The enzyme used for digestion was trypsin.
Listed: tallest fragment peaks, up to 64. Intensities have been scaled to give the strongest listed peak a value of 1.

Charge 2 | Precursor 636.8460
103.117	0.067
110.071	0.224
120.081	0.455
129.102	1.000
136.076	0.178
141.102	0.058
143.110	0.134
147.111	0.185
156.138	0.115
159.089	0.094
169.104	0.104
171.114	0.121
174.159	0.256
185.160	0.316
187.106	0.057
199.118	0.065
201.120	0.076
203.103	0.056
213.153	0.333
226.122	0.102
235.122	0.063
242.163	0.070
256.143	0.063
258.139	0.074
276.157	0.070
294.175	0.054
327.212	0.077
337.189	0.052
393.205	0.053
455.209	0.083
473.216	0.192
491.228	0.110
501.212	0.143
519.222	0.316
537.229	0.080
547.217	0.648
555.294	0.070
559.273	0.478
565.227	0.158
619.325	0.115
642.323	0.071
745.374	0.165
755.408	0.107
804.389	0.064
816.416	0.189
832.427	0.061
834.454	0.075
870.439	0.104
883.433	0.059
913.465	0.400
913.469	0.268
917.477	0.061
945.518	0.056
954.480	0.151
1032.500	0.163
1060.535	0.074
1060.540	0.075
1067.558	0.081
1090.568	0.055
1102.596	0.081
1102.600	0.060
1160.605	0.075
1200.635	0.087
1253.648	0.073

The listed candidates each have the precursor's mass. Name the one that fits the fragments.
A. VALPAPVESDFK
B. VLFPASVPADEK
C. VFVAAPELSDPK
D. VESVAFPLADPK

VLFPASVPADEK, labeled B. How many b and y ions match? 4 for A, 7 for B, 2 for C and 1 for D.

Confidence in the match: confident
Ion assignments: 147.11 [y1]; 276.16 [y2]; 559.27 [y5]; 745.37 [y7]; 816.42 [y8]; 913.47 [y9]; 1060.54 [y10]; 129.10 [y1-H2O]; 120.08 [Imm-F]
Probably mixed in: IKDILDNWEK, 2+, precursor 637.34. Ions: 804.39 [y6]; 917.48 [y7]; 1032.50 [y8]; 1160.61 [y9]